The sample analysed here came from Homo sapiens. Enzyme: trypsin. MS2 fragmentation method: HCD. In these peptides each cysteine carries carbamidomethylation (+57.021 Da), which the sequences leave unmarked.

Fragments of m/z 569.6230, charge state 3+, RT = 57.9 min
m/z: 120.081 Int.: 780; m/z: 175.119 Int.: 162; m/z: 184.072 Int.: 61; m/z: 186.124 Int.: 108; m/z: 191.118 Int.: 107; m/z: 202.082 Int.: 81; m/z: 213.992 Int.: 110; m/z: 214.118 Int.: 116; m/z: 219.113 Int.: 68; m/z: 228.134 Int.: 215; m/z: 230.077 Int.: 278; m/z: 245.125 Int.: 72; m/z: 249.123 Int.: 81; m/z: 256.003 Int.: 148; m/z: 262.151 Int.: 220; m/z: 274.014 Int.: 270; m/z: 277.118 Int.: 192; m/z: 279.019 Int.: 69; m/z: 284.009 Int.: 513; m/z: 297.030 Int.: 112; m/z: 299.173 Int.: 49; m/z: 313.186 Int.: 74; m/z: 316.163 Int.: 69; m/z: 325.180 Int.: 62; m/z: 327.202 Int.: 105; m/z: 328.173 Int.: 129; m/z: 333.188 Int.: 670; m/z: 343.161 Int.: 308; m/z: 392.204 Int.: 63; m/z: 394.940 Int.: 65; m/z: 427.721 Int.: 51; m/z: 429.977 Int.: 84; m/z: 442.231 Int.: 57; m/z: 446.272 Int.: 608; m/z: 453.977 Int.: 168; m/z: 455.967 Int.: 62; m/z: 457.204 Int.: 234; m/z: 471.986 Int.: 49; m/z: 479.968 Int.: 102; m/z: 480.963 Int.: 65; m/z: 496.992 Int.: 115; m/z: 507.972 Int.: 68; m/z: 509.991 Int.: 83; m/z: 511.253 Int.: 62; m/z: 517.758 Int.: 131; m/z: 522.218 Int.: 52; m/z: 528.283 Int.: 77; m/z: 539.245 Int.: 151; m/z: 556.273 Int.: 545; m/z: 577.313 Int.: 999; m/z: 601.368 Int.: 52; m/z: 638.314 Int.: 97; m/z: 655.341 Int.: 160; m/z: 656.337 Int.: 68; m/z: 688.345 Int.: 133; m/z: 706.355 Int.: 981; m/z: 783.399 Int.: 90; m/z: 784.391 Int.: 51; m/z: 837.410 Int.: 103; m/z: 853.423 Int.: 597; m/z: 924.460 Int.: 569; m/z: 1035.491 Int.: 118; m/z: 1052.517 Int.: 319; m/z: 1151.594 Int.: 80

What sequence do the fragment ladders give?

Precursor m/z = 569.6230, charge = 3+, neutral mass = 1705.847 Da.

y ions: C-terminus first, starting mass water plus a proton (19.018):
y1 175.119: +156.101 = R
y2 262.151: +87.032 = S
y3 333.188: +71.037 = A
y4 446.272: +113.084 = L/I
y5 577.313: +131.041 = M
y6 706.355: +129.042 = E
y7 853.423: +147.068 = F
y8 924.460: +71.037 = A
y9 1052.517: +128.057 = Q
y10 1151.594: +99.077 = V
The last y ion falls 555.26 short of MH+, which corresponds to an open gap

Here is the b series, read from the N-terminus and starting from a proton (1.007):
b2 230.077: +229.070 = a gap (could be D + N, in either order)
b3 343.161: +113.084 = L/I
b4 457.204: +114.043 = N
b5 556.273: +99.069 = V
b6 655.341: +99.068 = V
b7 783.399: +128.058 = Q

Result: <gap 229.070>LNVVQAFEMLASR, incomplete where a mass is shown. I and L are not distinguished.

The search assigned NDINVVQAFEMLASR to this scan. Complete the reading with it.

ND accounts for the 229.070 gap (calc. 229.070).
Calculated mass 1705.846 Da; observed 1705.847 Da.

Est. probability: 0.99
Interpreted peaks:
120.081: immonium F
175.119: y1
186.124: int(NV-CO)
191.118: int(AF-CO)
202.082: a2
214.118: int(NV)
219.113: int(AF)
228.134: int(IN)
230.077: b2
245.125: y2-NH3
249.123: int(FE-CO)
262.151: y2
277.118: int(FE)
299.173: int(VQA)
313.186: int(NVV)
316.163: y3-NH3
327.202: int(INV)
333.188: y3
343.161: b3
442.231: int(DINV)
446.272: y4
457.204: b4
517.758: y9-H2O++
539.245: b5-NH3
556.273: b5
577.313: y5
638.314: b6-NH3
655.341: b6
688.345: y6-H2O
706.355: y6
783.399: b7
837.410: b8-NH3
853.423: y7
924.460: y8
1035.491: y9-NH3
1052.517: y9
1151.594: y10